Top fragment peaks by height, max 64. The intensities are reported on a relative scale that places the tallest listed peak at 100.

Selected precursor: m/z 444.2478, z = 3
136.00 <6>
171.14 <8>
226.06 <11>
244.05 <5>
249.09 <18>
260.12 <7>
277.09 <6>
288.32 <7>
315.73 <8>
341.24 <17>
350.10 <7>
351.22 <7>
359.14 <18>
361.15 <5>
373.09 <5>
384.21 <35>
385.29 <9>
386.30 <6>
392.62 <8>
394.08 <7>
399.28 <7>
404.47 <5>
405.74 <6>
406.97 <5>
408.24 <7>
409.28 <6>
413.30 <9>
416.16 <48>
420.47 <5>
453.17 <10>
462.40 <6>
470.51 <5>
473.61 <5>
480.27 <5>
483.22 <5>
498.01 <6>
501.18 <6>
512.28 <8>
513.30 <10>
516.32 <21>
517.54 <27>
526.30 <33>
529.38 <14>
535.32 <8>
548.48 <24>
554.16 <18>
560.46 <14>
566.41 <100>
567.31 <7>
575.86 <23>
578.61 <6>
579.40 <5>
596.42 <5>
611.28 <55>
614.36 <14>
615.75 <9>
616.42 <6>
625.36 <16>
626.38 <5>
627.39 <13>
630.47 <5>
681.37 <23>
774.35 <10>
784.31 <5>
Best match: GSVQELSTIQIR
Certainty: 99%
Other contenders: nothing close
Modifications: none | Formula: C56H99N17O20 | Monoisotopic mass: 1329.7252 Da | Intensity explained: 19%
Peaks accounted for:
136.00 <6> (?)
171.14 <8> (?)
226.06 <11> (b3-H2O)
244.05 <5> (b3)
249.09 <18> (?)
260.12 <7> (?)
277.09 <6> (?)
288.32 <7> (y2)
315.73 <8> (?)
341.24 <17> (?)
350.10 <7> (?)
351.22 <7> (?)
359.14 <18> (y6++)
361.15 <5> (?)
373.09 <5> (?)
384.21 <35> (?)
385.29 <9> (?)
386.30 <6> (?)
392.62 <8> (?)
394.08 <7> (?)
399.28 <7> (y3-NH3)
404.47 <5> (?)
405.74 <6> (?)
406.97 <5> (?)
408.24 <7> (?)
409.28 <6> (?)
413.30 <9> (?)
416.16 <48> (y3 or y7++)
420.47 <5> (?)
453.17 <10> (?)
462.40 <6> (?)
470.51 <5> (?)
473.61 <5> (?)
480.27 <5> (y8++)
483.22 <5> (b5-H2O)
498.01 <6> (?)
501.18 <6> (b5)
512.28 <8> (?)
513.30 <10> (b10-H2O++)
516.32 <21> (?)
517.54 <27> (?)
526.30 <33> (?)
529.38 <14> (y4)
535.32 <8> (?)
548.48 <24> (?)
554.16 <18> (?)
560.46 <14> (?)
566.41 <100> (?)
567.31 <7> (?)
575.86 <23> (?)
578.61 <6> (?)
579.40 <5> (?)
596.42 <5> (?)
611.28 <55> (?)
614.36 <14> (b6)
615.75 <9> (?)
616.42 <6> (?)
625.36 <16> (?)
626.38 <5> (?)
627.39 <13> (?)
630.47 <5> (y5)
681.37 <23> (?)
774.35 <10> (?)
784.31 <5> (?)

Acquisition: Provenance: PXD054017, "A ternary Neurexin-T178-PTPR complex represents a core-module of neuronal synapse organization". The study's record names Mus musculus and Rattus norvegicus. Digestion was done with trypsin. Peptide fragmentation: CID. Fragments were measured at unit resolution, so match them within 0.5 m/z.